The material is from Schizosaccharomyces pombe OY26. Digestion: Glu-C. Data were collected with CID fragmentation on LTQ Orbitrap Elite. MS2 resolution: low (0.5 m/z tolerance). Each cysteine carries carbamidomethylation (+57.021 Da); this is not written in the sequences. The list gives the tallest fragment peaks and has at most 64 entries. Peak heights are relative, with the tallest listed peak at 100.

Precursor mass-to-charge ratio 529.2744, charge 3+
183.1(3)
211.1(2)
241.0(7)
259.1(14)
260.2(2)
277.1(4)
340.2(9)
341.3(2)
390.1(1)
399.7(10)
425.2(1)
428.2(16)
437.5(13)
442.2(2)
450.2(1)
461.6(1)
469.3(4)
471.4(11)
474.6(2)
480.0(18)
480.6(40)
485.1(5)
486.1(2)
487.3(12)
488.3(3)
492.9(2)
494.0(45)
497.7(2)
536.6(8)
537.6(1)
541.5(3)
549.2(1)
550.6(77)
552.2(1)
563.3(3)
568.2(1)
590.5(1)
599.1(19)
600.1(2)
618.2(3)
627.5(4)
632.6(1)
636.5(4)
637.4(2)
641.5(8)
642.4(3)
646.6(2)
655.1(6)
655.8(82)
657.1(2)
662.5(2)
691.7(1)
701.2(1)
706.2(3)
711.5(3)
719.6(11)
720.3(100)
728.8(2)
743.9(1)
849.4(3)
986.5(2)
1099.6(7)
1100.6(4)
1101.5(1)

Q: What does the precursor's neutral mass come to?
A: 1584.801 Da = 3 × (m/z − 1.00728).

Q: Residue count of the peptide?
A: Peptide length = 14 residues.

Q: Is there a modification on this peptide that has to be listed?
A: No reportable modification.

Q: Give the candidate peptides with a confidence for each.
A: DAQHARVAHIPIEE
How sure: 99%

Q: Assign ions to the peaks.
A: y2-H2O 259.1, y2 277.1, b6(2+) 340.2, b11(3+) 399.7, b12(3+) 437.5, y4-H2O 469.3, b13(3+) 480.6, y4 487.3, y4 M+1 488.3, b9(2+) 494.0, b10-H2O(2+) 541.5, b10(2+) 550.6, b11(2+) 599.1, y11-H2O(2+) 627.5, y11(2+) 636.5, b12(2+) 655.8, b13(2+) 720.3, b8 849.4, b9 986.5, b10 1099.6, b10 M+1 1100.6

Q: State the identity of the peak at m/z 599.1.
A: m/z 599.1 represents b11(2+), namely the first 11 residues (DAQHARVAHIP), charge 2+.

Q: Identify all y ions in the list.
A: y2, y4 and y11.

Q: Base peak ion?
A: m/z 720.3 represents b13(2+), namely the first 13 residues (DAQHARVAHIPIE), charge 2+.